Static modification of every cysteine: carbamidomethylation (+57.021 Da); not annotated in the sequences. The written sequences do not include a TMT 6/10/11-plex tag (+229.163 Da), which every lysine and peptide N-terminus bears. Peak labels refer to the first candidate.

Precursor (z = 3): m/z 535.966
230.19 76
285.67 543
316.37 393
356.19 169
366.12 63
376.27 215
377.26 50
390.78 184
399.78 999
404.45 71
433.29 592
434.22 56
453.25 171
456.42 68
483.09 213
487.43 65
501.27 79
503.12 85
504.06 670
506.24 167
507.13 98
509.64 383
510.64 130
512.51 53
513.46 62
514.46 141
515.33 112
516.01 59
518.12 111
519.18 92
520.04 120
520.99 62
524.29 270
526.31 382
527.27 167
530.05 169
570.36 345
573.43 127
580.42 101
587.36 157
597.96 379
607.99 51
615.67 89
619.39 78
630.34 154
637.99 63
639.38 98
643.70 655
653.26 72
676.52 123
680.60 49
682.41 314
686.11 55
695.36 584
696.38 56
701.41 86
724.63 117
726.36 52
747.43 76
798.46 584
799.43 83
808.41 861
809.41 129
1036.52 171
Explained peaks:
376.27	y1 +K
433.29	y2 +G
570.36	y3 +H
285.67	y3 2+
701.41	y4 +M
798.46	y5 +P
399.78	y5 2+
456.42	y6 2+ +I
695.36	b4
808.41	b5 +I
453.25	b6 2+ +P
1036.52	b7 +M
587.36	b8 2+ +H
615.67	b9 2+ +G
530.05	precursor-H2O 3+
377.26	y1 iso1
434.22	y2 iso1
696.38	b4 iso1
799.43	y5 iso1
809.41	b5 iso1
Proposed sequence: SSQYIPMHGK [0.99]
Modified residues: only the fixed ones | Monoisotopic mass: 1604.8750 Da | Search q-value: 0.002 | Source protein: E3 ubiquitin-protein ligase RFWD3 (RFWD3, Q6PCD5) | Taxon: Homo sapiens | Observed mass: 1604.876 Da | Residues the ladder does not order: S1-Y4

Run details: The material is from Homo sapiens. Experimental condition: run type: fraction series; strain: Jurkat; material: cells; health: T-cell acute lymphoblastic leukemia cell line; time: 4 hours; tmt channels: vehicle (DMSO) x3, ALV1 1 µM, ALV2 1 µM; fraction: 4. Protein cleavage by trypsin. Setup: Orbitrap Fusion Lumos, CID. Fragments were measured at unit resolution, so match them within 0.5 m/z.